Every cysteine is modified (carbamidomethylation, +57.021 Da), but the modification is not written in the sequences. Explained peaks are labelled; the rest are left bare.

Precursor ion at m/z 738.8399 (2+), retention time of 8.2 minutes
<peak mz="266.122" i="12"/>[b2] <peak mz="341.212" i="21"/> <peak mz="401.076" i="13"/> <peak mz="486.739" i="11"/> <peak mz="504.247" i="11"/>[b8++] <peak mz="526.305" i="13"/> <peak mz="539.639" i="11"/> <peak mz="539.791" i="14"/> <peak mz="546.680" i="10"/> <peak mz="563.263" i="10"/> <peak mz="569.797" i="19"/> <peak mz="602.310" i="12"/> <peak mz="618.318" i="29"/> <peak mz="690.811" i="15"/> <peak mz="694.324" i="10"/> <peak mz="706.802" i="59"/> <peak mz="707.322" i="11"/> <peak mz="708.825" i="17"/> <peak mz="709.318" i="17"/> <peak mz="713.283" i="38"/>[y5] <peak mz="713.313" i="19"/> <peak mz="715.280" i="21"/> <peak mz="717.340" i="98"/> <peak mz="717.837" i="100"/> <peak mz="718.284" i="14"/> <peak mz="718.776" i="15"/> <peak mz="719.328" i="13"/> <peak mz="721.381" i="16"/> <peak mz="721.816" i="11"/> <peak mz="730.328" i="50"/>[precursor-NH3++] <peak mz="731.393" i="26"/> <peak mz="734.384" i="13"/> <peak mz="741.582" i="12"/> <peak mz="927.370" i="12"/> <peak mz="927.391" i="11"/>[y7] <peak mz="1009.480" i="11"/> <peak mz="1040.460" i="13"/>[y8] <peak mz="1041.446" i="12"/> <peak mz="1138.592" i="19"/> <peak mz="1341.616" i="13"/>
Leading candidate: HQK[Carbamyl]LVDENYCK (0.35); alternatively something unlisted (0.65)

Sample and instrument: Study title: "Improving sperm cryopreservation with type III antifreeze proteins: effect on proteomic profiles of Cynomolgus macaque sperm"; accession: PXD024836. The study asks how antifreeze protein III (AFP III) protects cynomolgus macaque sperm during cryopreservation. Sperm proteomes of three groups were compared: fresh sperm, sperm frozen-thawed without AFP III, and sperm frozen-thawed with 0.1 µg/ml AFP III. Experimental condition: organism: Macaca fascicularis; material: sperm. Enzyme: trypsin. The data come from timsTOF Pro.